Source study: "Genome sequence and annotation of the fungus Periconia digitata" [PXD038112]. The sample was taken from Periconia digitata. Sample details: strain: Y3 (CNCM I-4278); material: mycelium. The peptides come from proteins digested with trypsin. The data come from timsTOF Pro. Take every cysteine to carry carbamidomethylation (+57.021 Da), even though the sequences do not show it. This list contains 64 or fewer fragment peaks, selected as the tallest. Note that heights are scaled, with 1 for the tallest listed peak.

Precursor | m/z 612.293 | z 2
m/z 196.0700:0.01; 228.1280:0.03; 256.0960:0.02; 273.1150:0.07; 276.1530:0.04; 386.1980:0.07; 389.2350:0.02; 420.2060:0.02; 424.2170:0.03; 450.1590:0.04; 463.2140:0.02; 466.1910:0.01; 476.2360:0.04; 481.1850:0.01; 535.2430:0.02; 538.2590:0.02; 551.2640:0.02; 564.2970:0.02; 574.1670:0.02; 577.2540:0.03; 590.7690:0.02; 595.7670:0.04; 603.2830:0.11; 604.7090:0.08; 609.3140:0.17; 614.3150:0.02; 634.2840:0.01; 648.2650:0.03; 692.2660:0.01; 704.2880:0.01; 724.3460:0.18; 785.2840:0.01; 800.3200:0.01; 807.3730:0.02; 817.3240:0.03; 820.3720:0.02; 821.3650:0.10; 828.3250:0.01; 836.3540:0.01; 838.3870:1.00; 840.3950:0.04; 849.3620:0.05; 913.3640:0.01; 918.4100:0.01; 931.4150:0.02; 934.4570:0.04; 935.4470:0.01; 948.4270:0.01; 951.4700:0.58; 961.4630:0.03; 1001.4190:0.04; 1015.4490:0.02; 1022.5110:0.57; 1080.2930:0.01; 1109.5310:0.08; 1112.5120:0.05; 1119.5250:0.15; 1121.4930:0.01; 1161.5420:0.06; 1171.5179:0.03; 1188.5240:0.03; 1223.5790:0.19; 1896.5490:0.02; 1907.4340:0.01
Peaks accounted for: b3-17 (256.0960); b3 (273.1150); y2 (276.1530); b4 (386.1980); y3 (389.2350); int(NDGY) (450.1590); int(GYLE) (463.2140); y8^2 (476.2360); p-18^2 (603.2830); y5 (609.3140); y6 (724.3460); b8-18 (817.3240); y7-18 (820.3720); y7-17 (821.3650); y7 (838.3870); b9-17 (931.4150); y8-17 (934.4570); b9 (948.4270); y8 (951.4700); y9 (1022.5110); y10 (1109.5310); p (1223.5790)
Candidate peptides:
1. NSAINDGYLEK: 0.99
Chemical formula: C52H82N14O20
Theoretical neutral mass: 1222.5830 Da
Matched intensity: 75%
Bond coverage: 8 of 10
Neutral mass: 1222.571 Da